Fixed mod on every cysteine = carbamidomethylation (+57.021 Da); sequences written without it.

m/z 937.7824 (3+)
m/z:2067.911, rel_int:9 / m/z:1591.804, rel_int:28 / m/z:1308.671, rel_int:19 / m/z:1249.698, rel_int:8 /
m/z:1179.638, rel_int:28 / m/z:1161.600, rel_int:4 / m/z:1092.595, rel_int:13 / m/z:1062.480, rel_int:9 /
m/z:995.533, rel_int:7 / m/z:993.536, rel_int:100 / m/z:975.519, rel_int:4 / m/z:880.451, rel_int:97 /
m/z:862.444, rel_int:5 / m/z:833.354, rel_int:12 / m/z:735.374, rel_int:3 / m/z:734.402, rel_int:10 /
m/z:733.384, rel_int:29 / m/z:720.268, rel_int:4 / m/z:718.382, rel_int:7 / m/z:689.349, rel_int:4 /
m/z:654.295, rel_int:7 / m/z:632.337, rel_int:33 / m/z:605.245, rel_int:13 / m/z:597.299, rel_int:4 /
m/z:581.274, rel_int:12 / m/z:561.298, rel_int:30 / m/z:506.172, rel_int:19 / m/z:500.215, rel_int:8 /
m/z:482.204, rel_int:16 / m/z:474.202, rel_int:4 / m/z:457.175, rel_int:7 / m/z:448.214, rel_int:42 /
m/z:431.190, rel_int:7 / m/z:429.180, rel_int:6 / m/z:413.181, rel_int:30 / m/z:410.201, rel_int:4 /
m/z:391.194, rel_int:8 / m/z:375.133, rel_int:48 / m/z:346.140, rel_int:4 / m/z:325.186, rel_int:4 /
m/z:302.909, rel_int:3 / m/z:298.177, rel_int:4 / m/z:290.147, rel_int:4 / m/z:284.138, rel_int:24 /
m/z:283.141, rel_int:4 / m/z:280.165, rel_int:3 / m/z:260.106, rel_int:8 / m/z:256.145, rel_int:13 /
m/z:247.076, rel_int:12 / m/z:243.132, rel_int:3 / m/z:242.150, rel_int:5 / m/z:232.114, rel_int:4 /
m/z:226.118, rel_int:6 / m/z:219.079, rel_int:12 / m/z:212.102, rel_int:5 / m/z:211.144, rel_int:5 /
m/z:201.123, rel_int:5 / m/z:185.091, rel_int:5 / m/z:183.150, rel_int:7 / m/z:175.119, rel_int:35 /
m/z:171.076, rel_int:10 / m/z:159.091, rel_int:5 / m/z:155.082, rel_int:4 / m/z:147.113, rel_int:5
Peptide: DMQMVDLQTGTPWESVIFTALGTDR
Assignment confidence: 99%
Molecular formula: C122H191N31O41S2
Precursor error: -0.1 ppm
Share of listed intensity explained: 79%
Stretches of unproven order: D1-M2, Q8-T11, P12-W13
Fragment assignments:
m/z:2067.911, rel_int:9, annotation:none / m/z:1591.804, rel_int:28, annotation:y14 / m/z:1308.671, rel_int:19, annotation:y12 / m/z:1249.698, rel_int:8, annotation:none /
m/z:1179.638, rel_int:28, annotation:y11 / m/z:1161.600, rel_int:4, annotation:none / m/z:1092.595, rel_int:13, annotation:y10 / m/z:1062.480, rel_int:9, annotation:none /
m/z:995.533, rel_int:7, annotation:none / m/z:993.536, rel_int:100, annotation:y9 / m/z:975.519, rel_int:4, annotation:y9-H2O / m/z:880.451, rel_int:97, annotation:y8 /
m/z:862.444, rel_int:5, annotation:y8-H2O / m/z:833.354, rel_int:12, annotation:b7 / m/z:735.374, rel_int:3, annotation:none / m/z:734.402, rel_int:10, annotation:none /
m/z:733.384, rel_int:29, annotation:y7 / m/z:720.268, rel_int:4, annotation:b6 / m/z:718.382, rel_int:7, annotation:none / m/z:689.349, rel_int:4, annotation:none /
m/z:654.295, rel_int:7, annotation:none / m/z:632.337, rel_int:33, annotation:y6 / m/z:605.245, rel_int:13, annotation:b5 / m/z:597.299, rel_int:4, annotation:none /
m/z:581.274, rel_int:12, annotation:none / m/z:561.298, rel_int:30, annotation:y5 / m/z:506.172, rel_int:19, annotation:b4 / m/z:500.215, rel_int:8, annotation:int PWES /
m/z:482.204, rel_int:16, annotation:none / m/z:474.202, rel_int:4, annotation:int QMVD / m/z:457.175, rel_int:7, annotation:none / m/z:448.214, rel_int:42, annotation:y4 /
m/z:431.190, rel_int:7, annotation:y4-NH3 / m/z:429.180, rel_int:6, annotation:none / m/z:413.181, rel_int:30, annotation:int PWE / m/z:410.201, rel_int:4, annotation:none /
m/z:391.194, rel_int:8, annotation:y3 / m/z:375.133, rel_int:48, annotation:b3 / m/z:346.140, rel_int:4, annotation:int MVD / m/z:325.186, rel_int:4, annotation:none /
m/z:302.909, rel_int:3, annotation:none / m/z:298.177, rel_int:4, annotation:none / m/z:290.147, rel_int:4, annotation:y2 / m/z:284.138, rel_int:24, annotation:int PW /
m/z:283.141, rel_int:4, annotation:none / m/z:280.165, rel_int:3, annotation:none / m/z:260.106, rel_int:8, annotation:int MQ / m/z:256.145, rel_int:13, annotation:int PW-CO /
m/z:247.076, rel_int:12, annotation:b2 / m/z:243.132, rel_int:3, annotation:none / m/z:242.150, rel_int:5, annotation:int LQ / m/z:232.114, rel_int:4, annotation:int MQ-CO /
m/z:226.118, rel_int:6, annotation:none / m/z:219.079, rel_int:12, annotation:a2 / m/z:212.102, rel_int:5, annotation:none / m/z:211.144, rel_int:5, annotation:none /
m/z:201.123, rel_int:5, annotation:none / m/z:185.091, rel_int:5, annotation:none / m/z:183.150, rel_int:7, annotation:none / m/z:175.119, rel_int:35, annotation:y1 /
m/z:171.076, rel_int:10, annotation:none / m/z:159.091, rel_int:5, annotation:imm(W) / m/z:155.082, rel_int:4, annotation:none / m/z:147.113, rel_int:5, annotation:none

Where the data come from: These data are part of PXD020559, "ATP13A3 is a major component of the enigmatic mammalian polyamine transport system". Taxonomy: Cricetulus griseus. Experimental condition: strain: CHO cells; material: cells; extract: membrane fraction. Digestion: trypsin. What were the spectra measured on? Q Exactive HF. Peaks come from MaxQuant's processed lists, in which most multiply charged fragments are given as 1+.